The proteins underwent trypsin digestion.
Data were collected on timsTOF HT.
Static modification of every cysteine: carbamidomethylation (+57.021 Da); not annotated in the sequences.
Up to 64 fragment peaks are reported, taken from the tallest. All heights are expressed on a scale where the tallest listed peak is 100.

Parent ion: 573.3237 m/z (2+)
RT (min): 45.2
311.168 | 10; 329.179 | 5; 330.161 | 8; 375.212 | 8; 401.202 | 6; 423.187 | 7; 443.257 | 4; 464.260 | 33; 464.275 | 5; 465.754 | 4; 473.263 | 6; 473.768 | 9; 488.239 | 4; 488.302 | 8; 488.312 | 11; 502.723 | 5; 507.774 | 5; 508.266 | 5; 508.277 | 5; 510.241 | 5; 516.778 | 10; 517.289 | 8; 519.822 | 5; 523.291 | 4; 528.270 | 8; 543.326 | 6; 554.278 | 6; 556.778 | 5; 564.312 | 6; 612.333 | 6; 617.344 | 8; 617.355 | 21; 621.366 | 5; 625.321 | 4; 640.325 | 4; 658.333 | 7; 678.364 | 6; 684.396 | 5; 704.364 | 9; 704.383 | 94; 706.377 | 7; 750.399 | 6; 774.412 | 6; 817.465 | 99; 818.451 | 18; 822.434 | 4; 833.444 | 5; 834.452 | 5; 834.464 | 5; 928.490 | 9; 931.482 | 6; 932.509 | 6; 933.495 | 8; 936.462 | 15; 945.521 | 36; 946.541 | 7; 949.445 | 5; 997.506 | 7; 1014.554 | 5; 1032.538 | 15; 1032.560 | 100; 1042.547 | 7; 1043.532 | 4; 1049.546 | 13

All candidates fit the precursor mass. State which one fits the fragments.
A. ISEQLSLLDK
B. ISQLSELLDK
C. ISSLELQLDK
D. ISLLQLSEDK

The answer is ISQLSELLDK, option B. The b and y ions that match come to 7 for A, 10 for B, 4 for C and 4 for D.

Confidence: almost certain, 99%
Peak labels: 1032.560 (y9); 817.465 (y7); 704.383 (y6); 945.521 (y8); 464.260 (y8-H2O 2+); 617.355 (y5); 488.312 (y4); 516.778 (y9 2+); 311.168 (b3-H2O); 928.490 (y8-NH3); 658.333 (b6); 473.263 (y8 2+); 564.312 (parent-H2O 2+); 329.179 (b3); 508.277 (y9-H2O 2+ M+1); 507.774 (y9-H2O 2+); 508.266 (y9-NH3 2+); 1014.554 (y9-H2O); 640.325 (b6-H2O)